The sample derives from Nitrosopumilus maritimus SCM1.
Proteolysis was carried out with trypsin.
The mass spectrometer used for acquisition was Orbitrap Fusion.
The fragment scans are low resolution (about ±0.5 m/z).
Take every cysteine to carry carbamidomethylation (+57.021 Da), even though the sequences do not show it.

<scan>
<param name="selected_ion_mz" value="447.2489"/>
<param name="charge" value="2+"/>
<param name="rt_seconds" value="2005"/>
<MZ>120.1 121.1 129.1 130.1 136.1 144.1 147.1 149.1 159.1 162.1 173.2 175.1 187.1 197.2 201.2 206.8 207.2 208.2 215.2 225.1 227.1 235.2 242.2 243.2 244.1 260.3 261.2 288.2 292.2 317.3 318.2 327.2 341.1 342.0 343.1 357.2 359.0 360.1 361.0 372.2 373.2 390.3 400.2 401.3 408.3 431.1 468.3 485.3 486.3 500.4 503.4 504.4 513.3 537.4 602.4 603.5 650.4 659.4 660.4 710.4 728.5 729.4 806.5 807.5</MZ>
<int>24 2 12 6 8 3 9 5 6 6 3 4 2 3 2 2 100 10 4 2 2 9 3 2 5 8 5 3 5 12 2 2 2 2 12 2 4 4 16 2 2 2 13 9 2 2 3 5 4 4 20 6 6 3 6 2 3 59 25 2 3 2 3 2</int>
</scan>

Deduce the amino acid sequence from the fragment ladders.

A precursor at m/z 447.2489 with charge 2+ means a neutral mass of 892.483 Da.

y series, read from the C-terminus, starting from water plus a proton (19.018):
y1 147.1: +128.1 = K/Q
y2 260.3: +113.2 = L/I
y3 317.3: +57.0 = G
y4 503.4: +186.1 = W
y5 602.4: +99.0 = V
y6 659.4: +57.0 = G
y7 806.5: +147.1 = F
MH+ - last y ion: 87.0 = S

The b-ion series, read from the N-terminus, with a start of 1.007 (one proton):
b2 235.2: +234.2 = a gap that may be A + Y, or F + S, or H + P, or M(+15.99) + S (this step gives no order)
b3 292.2: +57.0 = G

Calculated mass 892.481 Da; matched peptide SFGVWGLK. The steps do not tell L from I or K from Q, so the letters chosen there are not shown by the ladders.

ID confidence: near certain, 99%
Assignments:
imm. F	120.1
y1-H2O	129.1
y1	147.1
imm. W	159.1
a2	207.2
b2	235.2
y2-H2O	242.2
y2	260.3
b3	292.2
y3	317.3
y4-H2O	485.3
y4	503.4
y4 iso1	504.4
y5	602.4
y5 iso1	603.5
y6	659.4
y6 iso1	660.4
y7	806.5
y7 iso1	807.5